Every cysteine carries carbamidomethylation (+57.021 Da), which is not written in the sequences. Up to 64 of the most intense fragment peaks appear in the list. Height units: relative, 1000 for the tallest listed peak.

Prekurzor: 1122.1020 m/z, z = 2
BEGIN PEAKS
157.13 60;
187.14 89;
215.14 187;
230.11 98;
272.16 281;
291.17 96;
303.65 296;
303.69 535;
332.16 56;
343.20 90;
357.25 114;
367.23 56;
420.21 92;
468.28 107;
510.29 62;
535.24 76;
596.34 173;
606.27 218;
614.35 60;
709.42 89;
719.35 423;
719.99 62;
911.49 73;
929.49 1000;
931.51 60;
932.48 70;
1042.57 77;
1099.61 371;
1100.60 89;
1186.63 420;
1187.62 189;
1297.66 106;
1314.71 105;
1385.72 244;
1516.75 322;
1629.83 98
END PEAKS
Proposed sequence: TLGITQLMAQSGLPILADEGSK (confidence 99%)
PTMs: none
Molecular formula: C97H167N25O33S
Calculated monoisotopic mass: 2242.1879 Da
Backbone bonds with an ion: 14 of 21
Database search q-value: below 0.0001
Precursor neutral mass: 2242.189 Da
Labelled peaks: y3 at 291.17 | y4 at 420.21 | y5 at 535.24 | y6 at 606.27 | y7 at 719.35 | y9 at 929.49 | y10 at 1042.57 | y11 at 1099.61 | y12 at 1186.63 | y14 at 1385.72 | y15 at 1516.75 | y16 at 1629.83 | b2 at 215.14 | b3 at 272.16 | b6 at 614.35 | b13 at 1314.71 | y13-NH3 at 1297.66 | b4-H2O at 367.23 | b5-H2O at 468.28 | b6-H2O at 596.34 | b7-H2O at 709.42 | b9-H2O at 911.49 | a2 at 187.14 | int. TQ at 230.11 | int. ITQ at 343.20 | int. PILAD at 510.29

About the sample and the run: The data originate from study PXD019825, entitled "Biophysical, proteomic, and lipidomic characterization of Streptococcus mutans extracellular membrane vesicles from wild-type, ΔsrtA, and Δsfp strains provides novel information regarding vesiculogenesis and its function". Taxon: Streptococcus mutans serotype C. The sample: material: cytoplasmic membrane; medium: Terleckyj defined medium; genotype: wild type. Digestion was done with trypsin. Acquired on Q Exactive HF.